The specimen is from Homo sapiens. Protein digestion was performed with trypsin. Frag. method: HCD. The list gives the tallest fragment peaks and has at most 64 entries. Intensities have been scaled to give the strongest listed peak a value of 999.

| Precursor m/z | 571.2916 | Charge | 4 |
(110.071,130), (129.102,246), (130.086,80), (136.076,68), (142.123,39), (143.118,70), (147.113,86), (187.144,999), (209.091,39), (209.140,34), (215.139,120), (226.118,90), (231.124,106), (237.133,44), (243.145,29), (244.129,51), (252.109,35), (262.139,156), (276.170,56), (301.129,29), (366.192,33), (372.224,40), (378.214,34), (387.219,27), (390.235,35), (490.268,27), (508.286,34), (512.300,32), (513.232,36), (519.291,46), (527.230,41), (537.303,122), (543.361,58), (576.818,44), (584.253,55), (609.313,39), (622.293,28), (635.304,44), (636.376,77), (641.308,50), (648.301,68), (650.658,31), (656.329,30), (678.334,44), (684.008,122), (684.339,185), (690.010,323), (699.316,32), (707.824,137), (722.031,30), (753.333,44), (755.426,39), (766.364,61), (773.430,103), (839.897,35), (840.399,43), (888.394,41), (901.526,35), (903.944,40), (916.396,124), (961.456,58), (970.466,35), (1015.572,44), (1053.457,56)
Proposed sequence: TLTYRNSMYHNKHVFKDK (confidence 99%)
Calculated mass: 2281.1426 Da
Matched intensity: 64%
Bond coverage: 11 of 17
Protein match: Protein arginine N-methyltransferase 8 (PRMT8, Q9NR22)
Protein positions: 96-113
Stretches of unproven order: T1-L2, Y4-Y9
Ions assigned: 187.144 -> a2+ | 690.010 -> y16+++ | 129.102 -> y1-H2O+ | 262.139 -> y2+ | 110.071 -> Imm-H | 537.303 -> y4+ | 215.139 -> b2+ | 773.430 -> y6+ | 147.113 -> y1+ | 130.086 -> y1-NH3+ | 636.376 -> y5+ | 136.076 -> Imm-Y | 276.170 -> int. FK | 244.129 -> y2-H2O+ | 519.291 -> y4-H2O+ | 1015.572 -> y8+ | 237.133 -> int. HV | 576.818 -> y9++ | 372.224 -> y3-H2O+ | 755.426 -> y6-H2O+ | 901.526 -> y7+ | 390.235 -> y3+ | 252.109 -> int. HN | 508.286 -> y8++ | 209.140 -> int. HV-CO | 378.214 -> y6-H2O++ | 366.192 -> b6-H2O++ | 512.300 -> int. KHVF | 656.329 -> y15+++ | 243.145 -> int. NK | 301.129 -> int. YH | 490.268 -> int. VFKD | 387.219 -> y6++